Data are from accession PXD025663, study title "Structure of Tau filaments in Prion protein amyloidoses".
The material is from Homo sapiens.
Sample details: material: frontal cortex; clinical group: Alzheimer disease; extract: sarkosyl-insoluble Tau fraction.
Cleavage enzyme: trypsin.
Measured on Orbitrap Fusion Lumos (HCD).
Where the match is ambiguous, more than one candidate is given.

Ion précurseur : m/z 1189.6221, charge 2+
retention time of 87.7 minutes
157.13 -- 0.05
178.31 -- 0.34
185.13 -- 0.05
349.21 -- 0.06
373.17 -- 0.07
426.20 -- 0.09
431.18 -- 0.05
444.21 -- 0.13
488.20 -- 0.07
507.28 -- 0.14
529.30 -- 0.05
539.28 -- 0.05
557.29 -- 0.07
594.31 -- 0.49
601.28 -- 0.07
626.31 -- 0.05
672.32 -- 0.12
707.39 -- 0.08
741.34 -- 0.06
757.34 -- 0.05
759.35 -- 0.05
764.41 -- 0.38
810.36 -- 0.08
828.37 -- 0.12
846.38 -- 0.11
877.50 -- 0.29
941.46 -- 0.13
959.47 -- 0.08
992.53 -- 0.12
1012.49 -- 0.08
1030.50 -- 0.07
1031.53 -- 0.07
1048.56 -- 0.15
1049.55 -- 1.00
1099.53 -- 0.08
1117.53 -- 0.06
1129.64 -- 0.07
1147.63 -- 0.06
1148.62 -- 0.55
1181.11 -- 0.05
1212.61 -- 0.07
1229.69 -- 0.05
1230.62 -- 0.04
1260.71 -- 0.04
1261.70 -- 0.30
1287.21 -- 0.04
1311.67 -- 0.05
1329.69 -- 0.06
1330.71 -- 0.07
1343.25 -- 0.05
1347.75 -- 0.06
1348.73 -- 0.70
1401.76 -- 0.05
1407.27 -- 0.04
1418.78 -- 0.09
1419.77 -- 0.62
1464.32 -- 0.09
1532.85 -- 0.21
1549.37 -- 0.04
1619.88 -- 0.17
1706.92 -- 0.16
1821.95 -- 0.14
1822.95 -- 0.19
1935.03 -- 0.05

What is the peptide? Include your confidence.
ALGSDLDSSLASLVGN[+0.9840]LGISGTTTK 0.99

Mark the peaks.
157.13 a2, 185.13 b2, 349.21 y3, 373.17 internal LGSD, 426.20 b5-18, 431.18 internal SDLD, 444.21 b5, 507.28 y5, 529.30 a6, 539.28 b6-18, 557.29 b6, 594.31 y6, 672.32 b7, 707.39 y7, 741.34 b8-18, 759.35 b8, 764.41 y8, 828.37 b9-18, 846.38 b9, 877.50 y9, 941.46 b10-18, 959.47 b10, 992.53 y10, 1012.49 b11-18, 1030.50 b11, 1031.53 y11-18, 1049.55 y11, 1099.53 b12-18, 1117.53 b12, 1148.62 y12, 1181.11 precursor-17(2+), 1212.61 b13-18, 1230.62 b13, 1261.70 y13, 1311.67 b14-18, 1329.69 b14, 1348.73 y14, 1401.76 y15-18, 1419.77 y15, 1532.85 y16, 1619.88 y17, 1706.92 y18, 1821.95 y19, 1822.95 y19 13C, 1935.03 y20

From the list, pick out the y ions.
y3, y5, y6, y7, y8, y9, y10, y11, y12, y13, y14, y15, y16, y17, y18, y19 and y20.